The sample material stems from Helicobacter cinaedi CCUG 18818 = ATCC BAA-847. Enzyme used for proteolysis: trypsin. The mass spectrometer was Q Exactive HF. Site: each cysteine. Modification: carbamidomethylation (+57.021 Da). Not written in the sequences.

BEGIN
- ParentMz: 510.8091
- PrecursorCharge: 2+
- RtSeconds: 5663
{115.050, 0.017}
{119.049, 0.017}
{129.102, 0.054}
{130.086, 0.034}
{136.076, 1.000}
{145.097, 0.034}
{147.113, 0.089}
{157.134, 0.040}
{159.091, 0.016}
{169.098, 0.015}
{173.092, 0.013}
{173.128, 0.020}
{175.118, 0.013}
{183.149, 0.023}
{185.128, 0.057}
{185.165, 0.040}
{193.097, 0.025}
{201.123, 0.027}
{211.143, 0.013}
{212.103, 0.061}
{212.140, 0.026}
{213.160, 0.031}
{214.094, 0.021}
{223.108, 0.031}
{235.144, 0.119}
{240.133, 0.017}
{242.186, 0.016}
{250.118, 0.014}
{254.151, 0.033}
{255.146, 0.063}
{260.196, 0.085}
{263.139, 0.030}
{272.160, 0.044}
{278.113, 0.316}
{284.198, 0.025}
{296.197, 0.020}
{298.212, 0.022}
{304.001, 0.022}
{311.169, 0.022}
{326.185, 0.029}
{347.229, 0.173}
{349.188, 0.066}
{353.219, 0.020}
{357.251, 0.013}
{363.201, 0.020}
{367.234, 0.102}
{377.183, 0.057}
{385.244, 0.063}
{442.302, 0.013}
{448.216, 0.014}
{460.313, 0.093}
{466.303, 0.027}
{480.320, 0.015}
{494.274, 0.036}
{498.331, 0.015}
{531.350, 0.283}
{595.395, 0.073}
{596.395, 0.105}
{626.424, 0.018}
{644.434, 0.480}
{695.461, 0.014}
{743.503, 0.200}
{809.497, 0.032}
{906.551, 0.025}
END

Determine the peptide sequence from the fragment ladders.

The neutral mass is 1019.604 Da for the 2+ precursor at m/z 510.8091.

Stepping through the y ions from the C-terminus, beginning from water plus a proton (19.018):
y1 147.113: +128.095 = K
y2 260.196: +113.083 = L/I
y3 347.229: +87.033 = S
y4 460.313: +113.084 = L/I
y5 531.350: +71.037 = A
y6 644.434: +113.084 = L/I
y7 743.503: +99.069 = V
Delta mass, final y ion to intact peptide (MH+): 277.11 = a gap (could be N + Y, in either order)

With a proton (1.007) as the starting point, the b ladder from the N-terminus reads:
b(n) 115.050: +114.043 = tentatively N, or G + G
b(n) 278.113: +163.063 = Y
b(n) 377.183: +99.070 = V

Putting the steps together: [114.043 Da]YVLALSLK. This is not a full sequence. I and L are not distinguished.

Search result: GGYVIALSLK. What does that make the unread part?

GG accounts for the 114.043 gap (calc. 114.043).
The whole peptide comes to 1019.602 Da, against 1019.604 measured.

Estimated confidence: 99%
What each peak is:
115.05	b2
129.10	y1-H2O
130.09	y1-NH3
136.08	Y immonium
147.11	y1
157.13	internal IA-CO
173.13	internal LS-CO
185.13	internal IA
185.17	internal VI-CO
201.12	internal LS
213.16	internal VI
235.14	internal YV-CO
242.19	y2-H2O
250.12	a3
254.15	internal ALS-H2O
260.20	y2
263.14	internal YV
272.16	internal ALS
278.11	b3
284.20	internal VIA
298.21	internal IAL
347.23	y3
349.19	a4
377.18	b4
385.24	internal IALS
442.30	y4-H2O
460.31	y4
531.35	y5
626.42	y6-H2O
644.43	y6
743.50	y7